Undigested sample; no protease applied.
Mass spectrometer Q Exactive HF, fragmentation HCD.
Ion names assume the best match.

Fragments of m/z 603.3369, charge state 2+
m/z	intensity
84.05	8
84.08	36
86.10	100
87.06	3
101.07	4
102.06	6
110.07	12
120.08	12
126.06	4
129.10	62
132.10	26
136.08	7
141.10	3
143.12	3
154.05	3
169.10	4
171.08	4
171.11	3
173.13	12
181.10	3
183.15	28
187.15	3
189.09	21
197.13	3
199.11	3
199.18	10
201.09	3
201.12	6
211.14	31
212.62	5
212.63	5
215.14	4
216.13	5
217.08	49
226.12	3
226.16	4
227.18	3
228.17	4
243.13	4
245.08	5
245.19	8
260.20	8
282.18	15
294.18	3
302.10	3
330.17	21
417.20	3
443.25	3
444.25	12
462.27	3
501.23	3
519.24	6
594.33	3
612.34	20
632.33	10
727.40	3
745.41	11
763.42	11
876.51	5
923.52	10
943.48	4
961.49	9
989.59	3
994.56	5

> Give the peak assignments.
| m/z | ion |
|---|---|
| 132.10 | y1 +L |
| 245.19 | y2 +I |
| 763.42 | y7 |
| 876.51 | y8 +I |
| 989.59 | y9 +L |
| 217.08 | b2 +SE |
| 330.17 | b3 +L |
| 443.25 | b4 +I |
| 745.41 | b7 +SKS |
| 961.49 | b9 +SE |
| 227.18 | y2-H2O |
| 727.40 | b7-H2O |
| 943.48 | b9-H2O |
| 189.09 | a2 |
| 594.33 | precursor-H2O(2+) |
| 417.20 | int(SSEI) |
| 84.05 | immonium E-H2O |
| 84.08 | immonium K-NH3 |
| 86.10 | immonium L/I |
| 102.06 | immonium E |

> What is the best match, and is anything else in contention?
SELISKSSEIL
Estimated probability: 99%

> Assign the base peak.
The peak at m/z 86.10 comes from immonium L/I, that is, the immonium ion of leucine or isoleucine.

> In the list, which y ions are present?
y1, y2, y7, y8 and y9.

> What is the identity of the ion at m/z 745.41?
You are looking at b7 at m/z 745.41, which corresponds to the first 7 residues (SELISKS), charge 1+.